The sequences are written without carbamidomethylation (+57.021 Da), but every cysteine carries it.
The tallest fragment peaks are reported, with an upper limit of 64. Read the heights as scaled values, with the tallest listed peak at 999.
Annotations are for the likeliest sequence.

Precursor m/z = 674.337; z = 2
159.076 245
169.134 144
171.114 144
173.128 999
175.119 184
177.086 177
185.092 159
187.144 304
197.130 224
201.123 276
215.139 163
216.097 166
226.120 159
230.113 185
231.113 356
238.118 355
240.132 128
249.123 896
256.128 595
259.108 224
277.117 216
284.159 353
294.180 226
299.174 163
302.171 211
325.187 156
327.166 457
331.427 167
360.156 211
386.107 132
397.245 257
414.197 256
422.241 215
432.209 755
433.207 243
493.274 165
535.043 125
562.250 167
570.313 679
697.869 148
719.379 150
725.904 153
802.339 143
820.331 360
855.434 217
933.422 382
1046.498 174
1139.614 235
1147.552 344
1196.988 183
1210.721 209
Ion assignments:
m/z 173.128: a2
m/z 201.123: b2
m/z 284.159: b3-H2O
m/z 302.171: b3
m/z 397.245: b4-H2O
m/z 433.207: y4
m/z 562.250: y5
m/z 820.331: y7
m/z 933.422: y8
m/z 1046.498: y9
m/z 1147.552: y10
Suggested sequence: SITLIEEENGDK
Confidence: confident
Also possible: none found
PTMs: none
Chemical formula: C56H94N14O24
Share of listed intensity explained: 27%
Observed mass: 1346.659 Da

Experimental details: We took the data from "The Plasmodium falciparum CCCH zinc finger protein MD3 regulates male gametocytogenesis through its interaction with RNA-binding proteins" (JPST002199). The study asks how the CCCH zinc finger protein MD3 controls male gametocyte development in Plasmodium falciparum. Proximity labelling (BioID) of MD3 in gametocytes, followed by mass spectrometry of the biotinylated proteins, was used to map its interaction network. Sample details: organism: Plasmodium falciparum. Proteins were subjected to digestion with trypsin. Ion dissociation was performed by HCD.